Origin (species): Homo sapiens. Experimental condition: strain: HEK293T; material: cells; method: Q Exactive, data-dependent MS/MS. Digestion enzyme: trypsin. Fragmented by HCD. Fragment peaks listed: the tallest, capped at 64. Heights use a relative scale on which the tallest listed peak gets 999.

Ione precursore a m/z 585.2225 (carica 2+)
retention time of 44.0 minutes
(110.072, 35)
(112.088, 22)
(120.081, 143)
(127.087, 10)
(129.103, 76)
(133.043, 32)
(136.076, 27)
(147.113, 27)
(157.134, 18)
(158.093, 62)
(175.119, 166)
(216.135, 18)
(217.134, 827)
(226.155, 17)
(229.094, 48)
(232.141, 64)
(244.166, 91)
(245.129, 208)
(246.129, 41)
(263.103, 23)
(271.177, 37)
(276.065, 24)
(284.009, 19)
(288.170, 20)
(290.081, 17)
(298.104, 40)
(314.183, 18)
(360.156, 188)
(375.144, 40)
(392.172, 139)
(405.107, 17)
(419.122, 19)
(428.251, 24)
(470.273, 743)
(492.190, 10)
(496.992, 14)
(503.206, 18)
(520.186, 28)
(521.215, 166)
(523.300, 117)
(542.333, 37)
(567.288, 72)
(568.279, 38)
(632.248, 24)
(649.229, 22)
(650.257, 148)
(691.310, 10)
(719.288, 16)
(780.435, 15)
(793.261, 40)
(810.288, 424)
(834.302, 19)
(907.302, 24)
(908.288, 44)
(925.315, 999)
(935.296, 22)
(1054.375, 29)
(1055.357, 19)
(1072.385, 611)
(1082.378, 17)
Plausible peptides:
* PFDC(cam)EEC(cam)GR - 0.99
Molecular formula: C46H68N14O18S2; Protein match: Zinc finger protein 275 (ZNF275, Q9NSD4)
Fragment annotation:
y7	925.315
a2	217.134
y8	1072.385
y6	810.288
b2	245.129
b3	360.156
y1	175.119
y4	521.215
y5	650.257
imm F	120.081
y3	392.172
y2	232.141
y1-NH3	158.093
y7-NH3	908.288
y3-NH3	375.144
y6-NH3	793.261
imm C(cam)	133.043
y8-H2O	1054.375
b4	520.186
y7-H2O	907.302
int. DC(cam)	276.065
y5-H2O	632.248
int. FD	263.103
imm R-NH3	112.088
b5	649.229
int. C(cam)EE	419.122
y8-NH3	1055.357
y4-H2O	503.206
int. DC(cam)E	405.107
int. C(cam)E	290.081
a4	492.190